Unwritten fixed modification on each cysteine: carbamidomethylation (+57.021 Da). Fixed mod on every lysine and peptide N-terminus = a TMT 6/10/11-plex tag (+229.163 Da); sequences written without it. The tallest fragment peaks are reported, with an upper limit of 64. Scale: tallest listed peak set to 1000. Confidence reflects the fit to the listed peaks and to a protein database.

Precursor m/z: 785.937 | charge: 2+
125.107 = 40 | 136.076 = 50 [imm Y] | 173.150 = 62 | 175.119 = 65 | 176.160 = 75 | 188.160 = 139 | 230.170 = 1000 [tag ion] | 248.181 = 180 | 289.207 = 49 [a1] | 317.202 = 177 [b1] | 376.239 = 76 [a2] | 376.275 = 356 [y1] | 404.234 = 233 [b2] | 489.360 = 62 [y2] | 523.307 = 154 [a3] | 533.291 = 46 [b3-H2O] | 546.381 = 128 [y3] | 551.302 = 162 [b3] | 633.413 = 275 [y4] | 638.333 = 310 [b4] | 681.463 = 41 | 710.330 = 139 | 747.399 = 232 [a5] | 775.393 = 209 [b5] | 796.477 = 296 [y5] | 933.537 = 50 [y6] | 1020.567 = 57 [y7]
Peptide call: SSFSHYSGLK (confidence 0.99)
Elemental formula: C66[13C]8H113N15[15N]2O20
Theoretical neutral mass: 1569.8557 Da
Bond coverage: 9 of 9
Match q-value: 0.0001
Taxon: Mus musculus
Observed mass: 1569.859 Da

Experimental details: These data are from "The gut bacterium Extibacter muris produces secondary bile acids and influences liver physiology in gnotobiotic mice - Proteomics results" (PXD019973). Origin (species): Mus musculus. Recorded for this sample: material: liver. For digestion, trypsin was used. Run on Q Exactive HF.